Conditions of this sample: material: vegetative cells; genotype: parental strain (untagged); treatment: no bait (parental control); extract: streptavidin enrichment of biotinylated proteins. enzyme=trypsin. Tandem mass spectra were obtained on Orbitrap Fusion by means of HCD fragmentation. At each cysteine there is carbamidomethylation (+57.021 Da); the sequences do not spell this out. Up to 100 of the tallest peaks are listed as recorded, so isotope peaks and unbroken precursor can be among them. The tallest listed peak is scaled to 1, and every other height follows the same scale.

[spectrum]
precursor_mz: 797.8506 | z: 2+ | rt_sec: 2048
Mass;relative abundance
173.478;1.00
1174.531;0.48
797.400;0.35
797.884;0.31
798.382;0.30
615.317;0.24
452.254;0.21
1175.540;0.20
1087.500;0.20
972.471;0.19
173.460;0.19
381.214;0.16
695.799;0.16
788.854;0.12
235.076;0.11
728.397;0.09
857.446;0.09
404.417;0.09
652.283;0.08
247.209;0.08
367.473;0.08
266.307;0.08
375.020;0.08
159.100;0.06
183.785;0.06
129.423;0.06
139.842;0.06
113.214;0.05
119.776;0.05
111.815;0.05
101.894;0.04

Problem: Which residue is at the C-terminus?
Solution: Lysine (K)

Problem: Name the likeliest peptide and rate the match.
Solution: VSSM(+15.99)SDDELYAYAK [very high]

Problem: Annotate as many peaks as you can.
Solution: 235.076 (internal SM(+15.99)), 381.214 (y3), 452.254 (y4), 615.317 (y5), 652.283 (y11-H2O++), 695.799 (y12-H2O++), 728.397 (y6), 788.854 (parent-H2O++), 857.446 (y7), 972.471 (y8), 1087.500 (y9), 1174.531 (y10), 1175.540 (y10 isotope)

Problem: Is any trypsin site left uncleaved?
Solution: Zero missed sites.

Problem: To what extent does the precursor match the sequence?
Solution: By calculation the m/z is 797.8507, which means an error of -0.1 ppm.

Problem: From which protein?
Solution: pyridoxal 5'-phosphate synthase (glutamine hydrolyzing) (snz1, B6JV77), residues 178 to 191.

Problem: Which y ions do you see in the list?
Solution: y3, y4, y5, y6, y7, y8, y9 and y10.